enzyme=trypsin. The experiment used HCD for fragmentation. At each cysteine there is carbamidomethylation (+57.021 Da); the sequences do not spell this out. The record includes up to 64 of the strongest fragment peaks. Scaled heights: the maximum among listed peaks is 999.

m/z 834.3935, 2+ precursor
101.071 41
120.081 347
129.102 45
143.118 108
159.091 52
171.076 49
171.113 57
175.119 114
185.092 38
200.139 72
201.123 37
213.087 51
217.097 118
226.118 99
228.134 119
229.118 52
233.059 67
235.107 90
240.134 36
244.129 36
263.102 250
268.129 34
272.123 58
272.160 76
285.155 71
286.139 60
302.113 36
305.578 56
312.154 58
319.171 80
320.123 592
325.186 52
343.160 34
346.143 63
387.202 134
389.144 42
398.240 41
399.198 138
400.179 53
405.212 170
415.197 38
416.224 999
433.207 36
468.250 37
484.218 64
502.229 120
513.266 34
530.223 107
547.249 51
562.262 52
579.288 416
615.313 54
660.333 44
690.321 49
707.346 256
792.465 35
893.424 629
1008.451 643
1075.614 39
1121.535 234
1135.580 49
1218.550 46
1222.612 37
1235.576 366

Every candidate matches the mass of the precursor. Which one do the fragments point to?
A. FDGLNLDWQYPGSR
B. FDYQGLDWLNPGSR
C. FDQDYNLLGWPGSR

A - FDGLNLDWQYPGSR. The number of matched b and y ions is 14 for A, 4 for B and 4 for C.

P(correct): 0.99
Peak annotations:
y1 175.119
y3 319.171
y4 416.224
y5 579.288
y6 707.346
y7 893.424
y8 1008.451
y9 1121.535
y10 1235.576
b2 263.102
b3 320.123
b4 433.207
b5 547.249
b6 660.333
y4-NH3 399.198
y5-NH3 562.262
y6-NH3 690.321
y10-NH3 1218.550
b3-H2O 302.113
b4-H2O 415.197
b5-NH3 530.223
a2 235.107
a4 405.212
int(GL-CO) 143.118
int(GL) 171.113
int(LN-CO) 200.139
int(LD-CO) 201.123
int(LN) 228.134
int(LD) 229.118
int(GLN) 285.155
int(DGL) 286.139
int(NLD) 343.160
int(GLNL) 398.240
int(DGLN) 400.179
imm Q 101.071
imm F 120.081
imm W 159.091